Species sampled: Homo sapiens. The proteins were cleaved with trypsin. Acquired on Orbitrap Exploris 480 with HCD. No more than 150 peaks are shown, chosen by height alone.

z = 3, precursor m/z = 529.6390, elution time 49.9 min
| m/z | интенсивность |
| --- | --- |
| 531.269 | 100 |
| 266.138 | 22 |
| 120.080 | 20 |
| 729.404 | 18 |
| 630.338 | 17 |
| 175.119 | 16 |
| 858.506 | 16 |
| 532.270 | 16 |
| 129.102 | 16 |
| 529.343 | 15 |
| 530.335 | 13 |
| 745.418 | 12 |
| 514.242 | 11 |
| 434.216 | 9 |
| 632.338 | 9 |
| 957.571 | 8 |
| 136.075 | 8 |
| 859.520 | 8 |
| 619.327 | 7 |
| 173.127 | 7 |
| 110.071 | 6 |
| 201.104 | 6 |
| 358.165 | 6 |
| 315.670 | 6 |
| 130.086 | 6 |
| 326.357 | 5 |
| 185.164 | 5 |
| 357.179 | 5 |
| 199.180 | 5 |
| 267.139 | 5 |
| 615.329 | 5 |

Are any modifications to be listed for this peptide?
None to report.

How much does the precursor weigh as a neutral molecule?
1585.895 Da, found by subtracting 1.00728 from the m/z and multiplying the difference by 3.

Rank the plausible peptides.
FKLQDLLVVPMQR (98%)

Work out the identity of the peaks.
175.12 = y1; 434.22 = y3; 531.27 = y4; 266.14 = y4^2+; 630.34 = y5; 315.67 = y5^2+; 729.40 = y6; 632.34 = b5; 745.42 = b6; 858.51 = b7; 957.57 = b8; 514.24 = y4-NH3; 357.18 = int(LQD); 120.08 = imm F; 532.27 = y4 iso1

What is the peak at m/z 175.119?
Ion: y1. m/z: 175.119. Corresponds to the last residue (R), charge 1+.

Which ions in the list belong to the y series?
y1, y3, y4, y5 and y6.

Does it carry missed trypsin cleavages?
1 (after K2).